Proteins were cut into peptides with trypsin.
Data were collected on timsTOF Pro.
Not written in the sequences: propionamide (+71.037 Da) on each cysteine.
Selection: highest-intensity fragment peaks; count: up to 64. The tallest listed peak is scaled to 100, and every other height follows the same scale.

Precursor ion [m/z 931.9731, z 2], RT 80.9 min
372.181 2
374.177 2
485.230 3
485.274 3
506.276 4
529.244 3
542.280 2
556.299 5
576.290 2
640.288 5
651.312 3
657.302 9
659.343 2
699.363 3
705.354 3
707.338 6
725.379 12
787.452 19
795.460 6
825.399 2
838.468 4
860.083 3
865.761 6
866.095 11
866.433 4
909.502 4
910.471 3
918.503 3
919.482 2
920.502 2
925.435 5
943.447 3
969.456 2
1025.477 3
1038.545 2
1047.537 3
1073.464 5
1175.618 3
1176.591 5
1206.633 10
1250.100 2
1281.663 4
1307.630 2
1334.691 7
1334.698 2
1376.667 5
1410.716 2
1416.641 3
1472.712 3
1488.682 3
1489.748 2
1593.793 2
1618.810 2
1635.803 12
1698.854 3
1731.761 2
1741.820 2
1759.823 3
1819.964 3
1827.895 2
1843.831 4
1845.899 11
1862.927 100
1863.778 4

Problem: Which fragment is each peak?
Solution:
725.379 → y5
838.468 → y6 +I
909.502 → y7 +A
1038.545 → y8 +E
1206.633 → y10 +PA
1334.698 → y11 +Q
1635.803 → y13 +WD
529.244 → b4
657.302 → b5 +Q
825.399 → b7 +PA
1025.477 → b9 +EA
659.343 → y11-NH3^2
866.433 → y14-H2O^2
1862.927 → parent

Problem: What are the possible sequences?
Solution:
1. INWDQPAEAIHNWIR 99%

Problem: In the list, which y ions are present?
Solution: y5, y6, y7, y8, y10, y11 and y13.

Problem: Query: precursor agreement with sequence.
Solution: The mass error is +5.0 ppm, as the calculated m/z is 931.9685.

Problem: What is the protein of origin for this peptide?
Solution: Cytosolic 10-formyltetrahydrofolate dehydrogenase (ALDH1L1, O75891), residues 211 to 225.